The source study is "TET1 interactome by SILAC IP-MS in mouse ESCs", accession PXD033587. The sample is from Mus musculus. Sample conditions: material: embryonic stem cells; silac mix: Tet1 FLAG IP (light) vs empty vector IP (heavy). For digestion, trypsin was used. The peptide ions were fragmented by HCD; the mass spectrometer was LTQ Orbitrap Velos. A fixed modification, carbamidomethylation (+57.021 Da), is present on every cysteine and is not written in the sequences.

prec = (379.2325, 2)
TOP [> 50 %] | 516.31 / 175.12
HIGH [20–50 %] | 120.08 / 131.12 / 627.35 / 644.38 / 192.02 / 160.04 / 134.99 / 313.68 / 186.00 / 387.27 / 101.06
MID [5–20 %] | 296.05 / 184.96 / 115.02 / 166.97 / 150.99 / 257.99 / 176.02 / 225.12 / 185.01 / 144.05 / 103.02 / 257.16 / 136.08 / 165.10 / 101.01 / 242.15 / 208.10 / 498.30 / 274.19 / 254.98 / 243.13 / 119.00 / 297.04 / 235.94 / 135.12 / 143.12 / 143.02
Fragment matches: 516.31 -> y4; 175.12 -> y1; 387.27 -> y3; 257.16 -> y2-NH3; 242.15 -> b3; 498.30 -> y4-H2O; 274.19 -> y2
ID: AAVELVR
Certainty: speculative
Close rivals: nothing close
Precursor neutral mass: 756.450 Da